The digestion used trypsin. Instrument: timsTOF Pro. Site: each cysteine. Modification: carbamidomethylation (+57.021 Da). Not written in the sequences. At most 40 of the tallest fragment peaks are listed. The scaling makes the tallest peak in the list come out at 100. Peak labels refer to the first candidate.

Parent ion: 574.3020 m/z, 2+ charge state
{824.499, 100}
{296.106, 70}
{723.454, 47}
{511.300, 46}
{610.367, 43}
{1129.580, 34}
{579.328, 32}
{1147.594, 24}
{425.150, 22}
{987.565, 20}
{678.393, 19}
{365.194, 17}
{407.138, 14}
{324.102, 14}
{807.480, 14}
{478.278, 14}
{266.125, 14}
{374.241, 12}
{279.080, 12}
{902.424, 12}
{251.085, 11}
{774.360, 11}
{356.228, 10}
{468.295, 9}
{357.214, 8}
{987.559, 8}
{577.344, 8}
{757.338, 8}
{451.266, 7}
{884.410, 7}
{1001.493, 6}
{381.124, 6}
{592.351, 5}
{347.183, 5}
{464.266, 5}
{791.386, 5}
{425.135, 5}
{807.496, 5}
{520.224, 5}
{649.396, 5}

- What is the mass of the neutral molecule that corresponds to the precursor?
  Take the m/z, subtract 1.00728, multiply what remains by 2, and you get 1146.589 Da.

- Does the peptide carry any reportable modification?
  No, none to report.

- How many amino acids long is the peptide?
  Its length is 9 residues.

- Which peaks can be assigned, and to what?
  374.241 y3 +QVK, 511.300 y4 +H, 610.367 y5 +V, 723.454 y6 +L, 824.499 y7 +T, 987.565 y8 +Y, 324.102 b2 +CY, 425.150 b3 +T, 774.360 b6 +LVH, 902.424 b7 +Q, 1001.493 b8 +V, 356.228 y3-H2O, 357.214 y3-NH3, 807.480 y7-NH3, 407.138 b3-H2O, 520.224 b4-H2O, 884.410 b7-H2O, 296.106 a2, 1147.594 parent, 266.125 internal HQ, 365.194 internal VHQ, 451.266 internal TLVH, 464.266 internal VHQV, 478.278 internal LVHQ

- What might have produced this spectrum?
  CYTLVHQVK
Est. probability: 0.99
Other possibilities: nothing close

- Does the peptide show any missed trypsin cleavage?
  No, none.